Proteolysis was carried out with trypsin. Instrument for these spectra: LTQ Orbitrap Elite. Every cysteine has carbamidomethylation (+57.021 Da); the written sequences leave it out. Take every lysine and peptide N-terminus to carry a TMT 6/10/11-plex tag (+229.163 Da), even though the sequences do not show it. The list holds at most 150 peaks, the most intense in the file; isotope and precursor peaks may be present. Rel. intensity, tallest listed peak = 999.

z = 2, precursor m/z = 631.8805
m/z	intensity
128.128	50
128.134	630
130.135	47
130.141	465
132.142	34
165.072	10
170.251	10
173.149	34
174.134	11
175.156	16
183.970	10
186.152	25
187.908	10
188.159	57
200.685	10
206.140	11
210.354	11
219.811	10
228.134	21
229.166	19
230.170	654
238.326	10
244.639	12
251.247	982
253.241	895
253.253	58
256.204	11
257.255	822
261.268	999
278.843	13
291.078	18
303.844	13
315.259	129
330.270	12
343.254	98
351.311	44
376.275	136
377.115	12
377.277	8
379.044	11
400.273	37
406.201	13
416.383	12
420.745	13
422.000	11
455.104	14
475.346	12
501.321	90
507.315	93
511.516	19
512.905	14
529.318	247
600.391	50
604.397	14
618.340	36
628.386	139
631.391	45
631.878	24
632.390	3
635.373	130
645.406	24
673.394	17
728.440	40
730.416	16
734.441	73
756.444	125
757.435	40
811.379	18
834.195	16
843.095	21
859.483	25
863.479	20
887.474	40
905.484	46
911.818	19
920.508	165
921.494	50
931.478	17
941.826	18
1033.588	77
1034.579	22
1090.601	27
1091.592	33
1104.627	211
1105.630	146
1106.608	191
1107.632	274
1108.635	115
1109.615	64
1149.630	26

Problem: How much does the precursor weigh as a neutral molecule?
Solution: It is 1261.746 Da, since (m/z − 1.00728) × 2 gives that value.

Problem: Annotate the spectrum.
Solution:
reporter: 128.13
reporter: 128.13
reporter: 130.14
reporter: 130.14
whole tag: 230.17
a1: 315.26
b1: 343.25
y1: 376.28
y1 M+1: 377.28
b2: 400.27
a3: 501.32
y2: 507.32
b3: 529.32
a4: 600.39
b4: 628.39
precursor(2+): 631.88
y3: 635.37
y4: 734.44
b5: 756.44
y5: 863.48
y6: 920.51

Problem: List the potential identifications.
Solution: IGEVQMK
Conf.: 99%

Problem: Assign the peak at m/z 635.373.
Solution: m/z: 635.373 | Ion: y3 | Description: the last 3 residues (QMK), charge 1+

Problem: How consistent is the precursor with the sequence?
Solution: The error is -0.4 ppm, given a calculated m/z of 631.8808.